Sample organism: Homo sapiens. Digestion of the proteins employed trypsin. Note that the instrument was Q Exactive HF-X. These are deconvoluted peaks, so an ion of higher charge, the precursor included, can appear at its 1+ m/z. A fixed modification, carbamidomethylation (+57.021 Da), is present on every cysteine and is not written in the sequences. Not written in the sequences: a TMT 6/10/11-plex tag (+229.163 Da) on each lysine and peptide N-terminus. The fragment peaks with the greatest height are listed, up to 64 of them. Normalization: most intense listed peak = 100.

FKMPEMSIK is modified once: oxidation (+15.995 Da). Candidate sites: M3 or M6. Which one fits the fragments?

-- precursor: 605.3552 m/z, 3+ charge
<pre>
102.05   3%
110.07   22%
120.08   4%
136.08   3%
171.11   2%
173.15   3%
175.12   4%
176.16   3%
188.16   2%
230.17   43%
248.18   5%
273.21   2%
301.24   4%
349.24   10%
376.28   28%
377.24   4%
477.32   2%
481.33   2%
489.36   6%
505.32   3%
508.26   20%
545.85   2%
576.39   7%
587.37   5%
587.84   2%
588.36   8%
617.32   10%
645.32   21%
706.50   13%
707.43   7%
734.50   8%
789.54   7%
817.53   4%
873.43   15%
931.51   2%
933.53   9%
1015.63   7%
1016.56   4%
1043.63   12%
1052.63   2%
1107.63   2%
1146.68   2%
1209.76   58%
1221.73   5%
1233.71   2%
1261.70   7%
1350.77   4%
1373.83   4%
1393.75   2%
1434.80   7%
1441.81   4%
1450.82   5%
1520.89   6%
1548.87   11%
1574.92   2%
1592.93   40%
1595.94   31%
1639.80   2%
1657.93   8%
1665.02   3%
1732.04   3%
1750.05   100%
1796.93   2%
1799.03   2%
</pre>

The modification is located at M3, i.e. FKM(+15.99)PEMSIK. Evidence: y4 at 707.43, y6 at 933.53 and b5 at 1107.63. Fits M3. Does not fit M6.

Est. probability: 99%
Fragment annotation: {"230.17": "intact tag", "376.28": "y1", "706.50": "a2", "1043.63": "b5-CH4SO", "349.24": "a1", "933.53": "y6", "734.50": "b2", "1261.70": "b7-CH4SO", "707.43": "y4", "576.39": "y3", "489.36": "y2", "817.53": "b3-CH4SO", "1373.83": "y8-CH4SO", "120.08": "imm. F", "1016.56": "y7-CH4SO", "377.24": "b1", "102.05": "imm. E", "1107.63": "b5"}